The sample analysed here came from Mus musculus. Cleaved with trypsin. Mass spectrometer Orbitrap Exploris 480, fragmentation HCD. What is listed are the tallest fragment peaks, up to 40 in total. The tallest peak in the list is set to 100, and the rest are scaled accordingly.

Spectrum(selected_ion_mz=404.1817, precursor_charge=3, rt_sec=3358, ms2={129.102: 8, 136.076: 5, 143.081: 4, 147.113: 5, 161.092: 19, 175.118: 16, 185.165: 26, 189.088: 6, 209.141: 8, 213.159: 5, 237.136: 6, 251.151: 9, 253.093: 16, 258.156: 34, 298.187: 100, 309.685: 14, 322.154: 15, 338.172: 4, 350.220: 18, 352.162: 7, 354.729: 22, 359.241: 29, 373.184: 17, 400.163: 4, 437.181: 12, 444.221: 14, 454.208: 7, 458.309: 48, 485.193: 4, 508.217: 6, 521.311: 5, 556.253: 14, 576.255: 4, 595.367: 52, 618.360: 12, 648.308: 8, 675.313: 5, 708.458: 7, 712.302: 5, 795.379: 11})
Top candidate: VDHFGFADM(ox)R (0.90)
PTMs: oxidation on M9
Theoretical neutral mass: 1209.5237 Da
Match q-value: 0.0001
Protein: Lysosomal Pro-X carboxypeptidase (Prcp, Q7TMR0)
Residues: 55-64
Organism: Mus musculus
Measured neutral mass: 1209.523 Da
Peak annotations: 175.118 [y1], 258.156 [y2-CH4SO], 322.154 [y2], 352.162 [b3], 373.184 [y3-CH4SO], 437.181 [y3], 444.221 [y4-CH4SO], 508.217 [y4], 556.253 [b5], 648.308 [y6-CH4SO], 712.302 [y6], 795.379 [y7-CH4SO]